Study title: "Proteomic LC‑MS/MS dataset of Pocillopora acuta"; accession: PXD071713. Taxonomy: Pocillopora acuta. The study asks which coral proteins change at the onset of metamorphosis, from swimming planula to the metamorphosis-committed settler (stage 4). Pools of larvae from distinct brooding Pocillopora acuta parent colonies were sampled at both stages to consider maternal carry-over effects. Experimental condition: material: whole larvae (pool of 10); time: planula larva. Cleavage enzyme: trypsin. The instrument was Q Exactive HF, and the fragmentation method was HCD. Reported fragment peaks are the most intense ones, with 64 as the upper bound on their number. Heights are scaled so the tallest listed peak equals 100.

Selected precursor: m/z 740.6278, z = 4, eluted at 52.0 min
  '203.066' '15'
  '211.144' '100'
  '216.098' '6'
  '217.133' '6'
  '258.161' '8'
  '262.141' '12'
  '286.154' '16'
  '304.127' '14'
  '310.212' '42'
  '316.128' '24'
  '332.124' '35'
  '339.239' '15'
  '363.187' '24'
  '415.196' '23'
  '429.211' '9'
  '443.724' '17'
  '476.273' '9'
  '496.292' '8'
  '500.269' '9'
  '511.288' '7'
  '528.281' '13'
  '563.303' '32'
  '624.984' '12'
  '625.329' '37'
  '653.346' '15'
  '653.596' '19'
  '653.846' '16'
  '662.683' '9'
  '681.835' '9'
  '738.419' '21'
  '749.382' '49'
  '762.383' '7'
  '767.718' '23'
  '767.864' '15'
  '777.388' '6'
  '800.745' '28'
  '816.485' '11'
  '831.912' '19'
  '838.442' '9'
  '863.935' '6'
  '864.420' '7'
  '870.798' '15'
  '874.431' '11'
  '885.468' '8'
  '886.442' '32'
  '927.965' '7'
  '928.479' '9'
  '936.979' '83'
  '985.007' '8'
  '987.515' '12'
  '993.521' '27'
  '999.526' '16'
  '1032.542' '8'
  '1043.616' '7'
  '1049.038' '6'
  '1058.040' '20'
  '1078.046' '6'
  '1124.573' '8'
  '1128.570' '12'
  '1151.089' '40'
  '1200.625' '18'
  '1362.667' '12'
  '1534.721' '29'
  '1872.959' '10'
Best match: DSFPLVWELPLKGDSFELHWSITDK - confident
Calculated monoisotopic mass: 2958.4804 Da
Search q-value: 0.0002
Order not shown by the fragments: D1-S2, P10-L11, G13-D14, S15-F16, D24-K25
Peak annotations: 203.07 b2, 211.14 internal PL, 258.16 internal VW-CO, 262.14 y2, 286.15 internal VW, 310.21 internal PLV, 316.13 internal WE, 332.12 b3-H2O, 339.24 internal PLK, 363.19 y3, 415.20 internal VWE, 429.21 internal WEL, 443.72 y7 2+, 476.27 y4, 496.29 internal PLVW, 500.27 y8 2+, 511.29 internal PLKGD, 528.28 internal LVWE, 563.30 y5, 624.98 y16 3+, 653.35 y22 4+, 653.60 y22 4+ 13C, 653.85 y22 4+ 13C2, 662.68 y17 3+, 681.84 y11 2+, 738.42 internal PLVWEL, 749.38 y6, 767.72 y19 3+, 767.86 y13 2+, 800.75 y20 3+, 831.91 y14 2+, 838.44 y21 3+, 870.80 y22 3+, 886.44 y7, 927.97 y16-H2O 2+, 936.98 y16 2+, 985.01 y17-NH3 2+, 993.52 y17 2+, 999.53 y8, 1049.04 y18-H2O 2+, 1058.04 y18 2+, 1128.57 y9, 1151.09 y19 2+, 1200.63 y20 2+, 1362.67 y11, 1534.72 y13, 1872.96 y16